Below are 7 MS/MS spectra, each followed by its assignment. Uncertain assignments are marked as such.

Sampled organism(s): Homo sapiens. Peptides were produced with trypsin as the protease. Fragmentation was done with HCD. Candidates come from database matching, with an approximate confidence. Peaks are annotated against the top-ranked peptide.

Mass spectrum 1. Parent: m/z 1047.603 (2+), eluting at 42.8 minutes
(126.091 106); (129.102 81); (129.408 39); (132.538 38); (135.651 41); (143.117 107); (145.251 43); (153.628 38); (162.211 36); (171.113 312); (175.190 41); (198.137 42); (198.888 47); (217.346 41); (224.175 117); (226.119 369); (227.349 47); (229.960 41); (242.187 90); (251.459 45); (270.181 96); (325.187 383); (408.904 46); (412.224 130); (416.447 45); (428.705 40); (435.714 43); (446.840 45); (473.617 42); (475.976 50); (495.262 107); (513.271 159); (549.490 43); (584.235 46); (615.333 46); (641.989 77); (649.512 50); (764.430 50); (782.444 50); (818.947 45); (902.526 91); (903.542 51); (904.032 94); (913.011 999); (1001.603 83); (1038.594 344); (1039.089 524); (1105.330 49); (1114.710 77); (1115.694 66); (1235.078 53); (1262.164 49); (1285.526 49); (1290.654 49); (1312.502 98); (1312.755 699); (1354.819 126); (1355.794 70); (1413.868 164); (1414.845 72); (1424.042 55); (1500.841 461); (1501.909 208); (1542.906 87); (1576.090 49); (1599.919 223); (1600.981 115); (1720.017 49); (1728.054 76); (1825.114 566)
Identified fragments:
* 1312.755 = y12
* 1500.841 = y14 +ST
* 913.011 = y17²⁺ +PQV
* 171.113 = b1 +(+42.01)-K
* 270.181 = b2 +V
* 782.444 = b7
* 129.102 = y1-H2O
* 764.430 = b7-H2O
* 143.117 = a1
* 242.187 = a2
* 1038.594 = precursor-H2O²⁺
* 1039.089 = precursor-NH3²⁺
* 226.119 = int(PQ)
* 325.187 = int(VPQ)
Leading candidate: (+42.01)-KVPQVSTPTLVEVSRNLGK
Chance of being right: 75%
Also possible: K(+42.01)VPQVSTPTLVEVSRNLGK [10%]
The fragments leave the site open.
From protein: Albumin (ALB, P02768)

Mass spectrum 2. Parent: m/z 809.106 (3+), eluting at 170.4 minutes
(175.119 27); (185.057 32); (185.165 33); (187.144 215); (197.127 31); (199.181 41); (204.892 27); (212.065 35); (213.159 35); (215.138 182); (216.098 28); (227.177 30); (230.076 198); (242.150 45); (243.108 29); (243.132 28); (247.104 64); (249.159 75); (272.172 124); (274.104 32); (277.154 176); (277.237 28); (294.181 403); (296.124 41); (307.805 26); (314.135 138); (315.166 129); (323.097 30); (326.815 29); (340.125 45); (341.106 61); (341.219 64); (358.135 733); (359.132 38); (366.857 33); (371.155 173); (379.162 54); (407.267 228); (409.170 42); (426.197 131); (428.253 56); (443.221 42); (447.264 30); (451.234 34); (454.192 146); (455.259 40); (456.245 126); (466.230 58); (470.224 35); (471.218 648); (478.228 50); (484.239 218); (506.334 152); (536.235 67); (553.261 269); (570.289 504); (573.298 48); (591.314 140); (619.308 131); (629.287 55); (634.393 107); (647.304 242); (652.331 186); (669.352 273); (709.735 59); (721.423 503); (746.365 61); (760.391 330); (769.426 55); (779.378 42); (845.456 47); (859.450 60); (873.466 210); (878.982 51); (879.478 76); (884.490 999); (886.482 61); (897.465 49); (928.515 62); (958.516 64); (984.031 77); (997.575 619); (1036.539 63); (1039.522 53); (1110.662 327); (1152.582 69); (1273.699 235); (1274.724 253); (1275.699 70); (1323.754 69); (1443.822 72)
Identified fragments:
* 294.181 = y2 +FK
* 407.267 = y3 +L
* 506.334 = y4 +V
* 634.393 = y5 +Q
* 721.423 = y6 +S
* 884.490 = y7 +Y
* 997.575 = y8 +I
* 1110.662 = y9 +L
* 1273.699 = y10 +Y
* 1443.822 = y12 +GL
* 878.982 = y15²⁺ +PSE
* 928.515 = y16²⁺ +V
* 230.076 = b2 +DN
* 358.135 = b3 +Q
* 471.218 = b4 +L
* 570.289 = b5 +V
* 669.352 = b6 +V
* 1039.522 = b10
* 1152.582 = b11 +L
* 277.154 = y2-NH3
* 212.065 = b2-H2O
* 340.125 = b3-H2O
* 341.106 = b3-NH3
* 454.192 = b4-NH3
* 553.261 = b5-NH3
* 652.331 = b6-NH3
* 443.221 = a4
* 185.165 = int(LV-CO)
* 197.127 = int(VP)
* 199.181 = int(LI-CO)
* 213.159 = int(LV)
* 216.098 = int(SQ)
* 227.177 = int(LI)
* 242.150 = int(QL)
* 243.108 = int(NQ)
* 274.104 = int(SEG)
* 296.124 = int(PSE-H2O)
* 314.135 = int(PSE)
* 315.166 = int(SQV)
* 341.219 = int(QLV)
* 371.155 = int(PSEG)
* 379.162 = int(YSQ)
* 428.253 = int(SQVL)
* 455.259 = int(NQLV)
* 478.228 = int(YSQV)
* 484.239 = int(PSEGL)
* 647.304 = int(PSEGLY)
* 879.478 = y15²⁺ iso1
Leading candidate: DNQLVVPSEGLYLIYSQVLFK
Chance of being right: 99%
Also possible: none
Theoretical neutral mass: 2424.2941 Da | From protein: Tumor necrosis factor (TNF, P01375)

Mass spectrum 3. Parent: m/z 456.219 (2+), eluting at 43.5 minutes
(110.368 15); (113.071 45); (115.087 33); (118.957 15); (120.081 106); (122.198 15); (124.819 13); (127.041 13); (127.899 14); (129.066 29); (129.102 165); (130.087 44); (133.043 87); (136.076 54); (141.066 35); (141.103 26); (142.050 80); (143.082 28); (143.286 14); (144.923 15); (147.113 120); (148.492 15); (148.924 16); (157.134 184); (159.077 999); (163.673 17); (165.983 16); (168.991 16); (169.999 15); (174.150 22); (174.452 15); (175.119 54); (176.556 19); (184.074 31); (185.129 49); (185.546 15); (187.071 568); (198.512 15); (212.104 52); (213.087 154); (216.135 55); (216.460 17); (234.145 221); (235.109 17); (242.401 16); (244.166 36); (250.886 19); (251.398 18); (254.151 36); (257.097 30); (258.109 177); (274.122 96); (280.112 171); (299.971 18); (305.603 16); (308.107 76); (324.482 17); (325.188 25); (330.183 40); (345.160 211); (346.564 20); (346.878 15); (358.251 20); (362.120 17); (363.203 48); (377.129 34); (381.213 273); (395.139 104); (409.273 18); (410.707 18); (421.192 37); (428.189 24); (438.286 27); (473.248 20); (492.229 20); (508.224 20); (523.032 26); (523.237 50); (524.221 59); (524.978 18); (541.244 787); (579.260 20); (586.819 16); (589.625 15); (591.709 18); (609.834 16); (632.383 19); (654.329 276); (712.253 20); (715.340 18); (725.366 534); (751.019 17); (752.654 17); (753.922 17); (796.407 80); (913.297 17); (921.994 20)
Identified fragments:
* 147.113 = y1 +K
* 234.145 = y2 +S
* 381.213 = y3 +F
* 541.244 = y4 +C(+57.02)
* 654.329 = y5 +I
* 725.366 = y6 +A
* 796.407 = y7 +A
* 187.071 = b2 +N(+0.98)A
* 258.109 = b3 +A
* 129.102 = y1-H2O
* 130.087 = y1-NH3
* 216.135 = y2-H2O
* 363.203 = y3-H2O
* 523.237 = y4-H2O
* 524.221 = y4-NH3
* 159.077 = a2
* 115.087 = int(AA-CO)
* 143.082 = int(AA)
* 157.134 = int(AI-CO)
* 185.129 = int(AI)
* 235.109 = int(FS)
* 274.122 = int(IC(+57.02))
* 280.112 = int(C(+57.02)F-CO)
* 308.107 = int(C(+57.02)F)
* 345.160 = int(AIC(+57.02))
* 377.129 = int(C(+57.02)FS-H2O)
* 395.139 = int(C(+57.02)FS)
* 421.192 = int(IC(+57.02)F)
* 492.229 = int(AIC(+57.02)F)
* 508.224 = int(IC(+57.02)FS)
* 120.081 = immonium F
* 133.043 = immonium C(cam)
Leading candidate: N(+0.98)AAIC(+57.02)FSK
Chance of being right: 99%
Also possible: none
Theoretical neutral mass: 910.4219 Da | From protein: Phospholipase A2 (PLA2G1B, P04054)

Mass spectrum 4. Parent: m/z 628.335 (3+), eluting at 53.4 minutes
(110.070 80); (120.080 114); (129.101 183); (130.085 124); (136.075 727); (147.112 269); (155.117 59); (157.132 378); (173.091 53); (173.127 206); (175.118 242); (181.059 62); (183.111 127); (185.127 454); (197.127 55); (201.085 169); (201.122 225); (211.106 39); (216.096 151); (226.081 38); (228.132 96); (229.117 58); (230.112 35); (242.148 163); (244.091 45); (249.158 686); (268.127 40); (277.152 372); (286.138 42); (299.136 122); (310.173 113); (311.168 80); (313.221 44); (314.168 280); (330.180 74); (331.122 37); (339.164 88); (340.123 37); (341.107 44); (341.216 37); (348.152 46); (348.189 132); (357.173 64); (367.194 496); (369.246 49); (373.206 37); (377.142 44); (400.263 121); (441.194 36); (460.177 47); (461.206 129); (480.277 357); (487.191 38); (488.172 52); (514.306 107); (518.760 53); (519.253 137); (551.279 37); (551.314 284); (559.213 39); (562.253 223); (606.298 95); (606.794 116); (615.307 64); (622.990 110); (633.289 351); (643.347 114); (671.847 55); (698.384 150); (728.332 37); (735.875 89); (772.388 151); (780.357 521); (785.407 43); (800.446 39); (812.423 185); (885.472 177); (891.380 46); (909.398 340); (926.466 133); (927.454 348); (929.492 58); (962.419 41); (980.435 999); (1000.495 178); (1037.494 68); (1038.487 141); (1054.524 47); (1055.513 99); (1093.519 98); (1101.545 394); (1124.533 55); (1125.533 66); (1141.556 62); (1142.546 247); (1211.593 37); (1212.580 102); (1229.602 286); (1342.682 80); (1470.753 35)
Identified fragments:
* 147.112 = y1 +K
* 400.263 = y3 +PR
* 514.306 = y4 +N
* 643.347 = y5 +E
* 772.388 = y6 +E
* 885.472 = y7 +L
* 1000.495 = y8 +D
* 1101.545 = y9 +T
* 551.279 = y9²⁺
* 1229.602 = y10 +Q
* 615.307 = y10²⁺
* 1342.682 = y11 +I
* 671.847 = y11²⁺
* 1470.753 = y13 +GA
* 735.875 = y13²⁺
* 785.407 = y14²⁺ +V
* 185.127 = b2 +LA
* 314.168 = b3 +E
* 129.101 = y1-H2O
* 130.085 = y1-NH3
* 1211.593 = y10-H2O
* 1212.580 = y10-NH3
* 606.298 = y10-H2O²⁺
* 606.794 = y10-NH3²⁺
* 157.132 = a2
* 228.132 = int(VGA)
* 242.148 = int(GAI)
* 268.127 = int(EVG-H2O)
* 286.138 = int(EVG)
* 341.216 = int(VGAI)
* 357.173 = int(AEVG)
Leading candidate: LAEVGAIQTDLEENPRK
Chance of being right: 99%
Also possible: none
Theoretical neutral mass: 1881.9796 Da | From protein: Phosducin-like protein 2 (PDCL2, Q8N4E4)

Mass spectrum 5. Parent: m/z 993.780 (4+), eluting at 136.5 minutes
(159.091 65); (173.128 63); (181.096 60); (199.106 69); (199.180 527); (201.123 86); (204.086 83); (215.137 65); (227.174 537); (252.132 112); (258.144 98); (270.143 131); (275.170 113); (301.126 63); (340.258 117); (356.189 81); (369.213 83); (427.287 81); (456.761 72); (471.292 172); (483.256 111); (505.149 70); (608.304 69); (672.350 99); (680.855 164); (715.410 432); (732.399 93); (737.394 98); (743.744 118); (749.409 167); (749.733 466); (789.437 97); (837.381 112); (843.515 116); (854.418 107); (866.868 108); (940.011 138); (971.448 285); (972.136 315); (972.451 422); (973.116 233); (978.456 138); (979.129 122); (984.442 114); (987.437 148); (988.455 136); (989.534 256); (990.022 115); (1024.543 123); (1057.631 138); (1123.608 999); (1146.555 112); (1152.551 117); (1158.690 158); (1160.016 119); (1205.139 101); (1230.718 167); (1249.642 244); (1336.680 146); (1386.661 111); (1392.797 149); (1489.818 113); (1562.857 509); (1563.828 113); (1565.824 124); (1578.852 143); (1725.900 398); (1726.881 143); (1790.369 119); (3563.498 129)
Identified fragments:
* 275.170 = y2 +QK
* 471.292 = y4 +PV
* 715.410 = y6 +PF
* 843.515 = y7 +K
* 1057.631 = y9 +TI
* 1158.690 = y10 +T
* 1392.797 = y12 +YA
* 789.437 = y14²⁺ +NA
* 1024.543 = y18²⁺
* 1123.608 = y20²⁺ +PT
* 749.409 = y20³⁺
* 1205.139 = y21²⁺ +Y
* 227.174 = b2 +LL
* 340.258 = b3 +L
* 427.287 = b4 +S
* 1562.857 = b15
* 1725.900 = b16 +Y
* 258.144 = y2-NH3
* 680.855 = b13-H2O²⁺
* 737.394 = b14-H2O²⁺
* 199.180 = a2
* 173.128 = int(LS-CO)
* 181.096 = int(PT-H2O)
* 199.106 = int(PT)
* 201.123 = int(LS)
* 215.137 = int(TI)
* 252.132 = int(PTA-H2O)
* 270.143 = int(PTA)
* 301.126 = int(NW)
* 369.213 = int(PTAV)
* 483.256 = int(PTAVN)
* 159.091 = immonium W
Leading candidate: LLLSEVDSHPLSSLAYPTAVNWNAYATTIKPFPVQK as its M+1 isotope
Chance of being right: 90%
Also possible: none
Theoretical neutral mass: 3970.0880 Da | From protein: Pantetheine hydrolase VNN2 (VNN2, O95498)

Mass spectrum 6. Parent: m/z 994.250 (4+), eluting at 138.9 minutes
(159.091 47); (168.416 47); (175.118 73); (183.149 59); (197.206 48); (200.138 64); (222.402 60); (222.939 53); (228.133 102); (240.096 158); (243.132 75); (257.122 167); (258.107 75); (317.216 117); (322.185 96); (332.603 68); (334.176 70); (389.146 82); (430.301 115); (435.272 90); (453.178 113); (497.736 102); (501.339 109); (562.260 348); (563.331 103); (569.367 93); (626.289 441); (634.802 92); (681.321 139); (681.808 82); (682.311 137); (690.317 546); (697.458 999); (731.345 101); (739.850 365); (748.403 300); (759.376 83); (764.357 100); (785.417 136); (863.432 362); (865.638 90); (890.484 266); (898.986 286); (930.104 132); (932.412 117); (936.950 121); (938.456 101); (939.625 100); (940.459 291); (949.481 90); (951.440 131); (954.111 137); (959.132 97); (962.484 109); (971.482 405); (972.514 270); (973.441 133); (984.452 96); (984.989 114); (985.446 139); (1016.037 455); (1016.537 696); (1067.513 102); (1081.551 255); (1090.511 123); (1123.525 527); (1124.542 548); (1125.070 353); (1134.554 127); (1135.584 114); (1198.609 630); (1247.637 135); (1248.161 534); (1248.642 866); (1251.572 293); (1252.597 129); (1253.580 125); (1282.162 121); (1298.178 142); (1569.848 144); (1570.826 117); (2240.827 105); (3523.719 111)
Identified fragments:
* 317.216 = y3 +GLK
* 430.301 = y4 +L
* 501.339 = y5 +A
* 697.458 = y7 +PV
* 1569.848 = y15
* 785.417 = y15²⁺
* 898.986 = y17²⁺ +VQ
* 972.514 = y18²⁺ +F
* 1016.037 = y19²⁺ +S
* 1081.551 = y20²⁺ +M
* 1125.070 = y21²⁺ +S
* 1198.609 = y22²⁺ +F
* 1248.161 = y23²⁺ +V
* 322.185 = b3 +ALH
* 435.272 = b4 +L
* 563.331 = b5 +Q
* 748.403 = b7 +GQ
* 863.432 = b8 +D
* 497.736 = b9²⁺ +M
* 1123.525 = b10 +E
* 562.260 = b10²⁺
* 1251.572 = b11 +Q
* 626.289 = b11²⁺
* 690.317 = b12²⁺ +Q
* 739.850 = b13²⁺ +V
* 890.484 = y17-NH3²⁺
* 681.321 = b12-H2O²⁺
* 681.808 = b12-NH3²⁺
* 731.345 = b13-NH3²⁺
* 200.138 = int(QV-CO)
* 228.133 = int(QV)
* 240.096 = int(EQ-H2O)
* 257.122 = int(QQ)
* 258.107 = int(EQ)
* 334.176 = int(VFS)
* 389.146 = int(MEQ)
* 453.178 = int(FSMS)
* 682.311 = b12-NH3²⁺ iso1
* 1016.537 = y19²⁺ iso1
Leading candidate: ALHLQGQDMEQQVVFSMSFVQGEESNDKIPVALGLK as its M+1 isotope
Chance of being right: 90%
Also possible: none
Theoretical neutral mass: 3971.9761 Da | From protein: Interleukin-1 beta (IL1B, P01584)

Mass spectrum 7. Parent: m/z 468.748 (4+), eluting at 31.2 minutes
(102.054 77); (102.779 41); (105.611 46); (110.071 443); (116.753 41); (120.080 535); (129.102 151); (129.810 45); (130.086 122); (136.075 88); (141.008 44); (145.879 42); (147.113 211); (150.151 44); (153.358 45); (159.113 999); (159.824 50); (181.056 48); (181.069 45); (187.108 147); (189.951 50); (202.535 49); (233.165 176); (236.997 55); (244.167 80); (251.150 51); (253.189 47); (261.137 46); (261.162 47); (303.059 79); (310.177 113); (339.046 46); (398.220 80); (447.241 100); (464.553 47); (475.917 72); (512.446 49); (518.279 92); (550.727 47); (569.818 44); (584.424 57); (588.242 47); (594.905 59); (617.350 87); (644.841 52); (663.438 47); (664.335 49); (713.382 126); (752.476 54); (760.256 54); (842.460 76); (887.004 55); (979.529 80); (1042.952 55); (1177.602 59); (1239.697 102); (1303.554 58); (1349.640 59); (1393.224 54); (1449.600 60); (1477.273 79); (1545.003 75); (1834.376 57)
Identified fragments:
* 147.113 = y1 +K
* 310.177 = y2 +Y
* 447.241 = y3 +H
* 518.279 = y4 +A
* 617.350 = y5 +V
* 644.841 = y11²⁺
* 187.108 = b2 +SV
* 713.382 = b13²⁺
* 475.917 = b13³⁺
* 129.102 = y1-H2O
* 130.086 = y1-NH3
* 842.460 = y7-NH3
* 159.113 = a2
* 233.165 = int(FL-CO)
* 251.150 = int(LH)
* 261.162 = int(FL)
* 398.220 = int(FLH)
* 102.054 = immonium E
* 110.071 = immonium H
* 120.080 = immonium F
* 136.075 = immonium Y
Leading candidate: SVFLHARSDLEVAHYK
Chance of being right: 90%
Also possible: none
Theoretical neutral mass: 1870.9690 Da | From protein: Complement component C8 beta chain (C8B, P07358)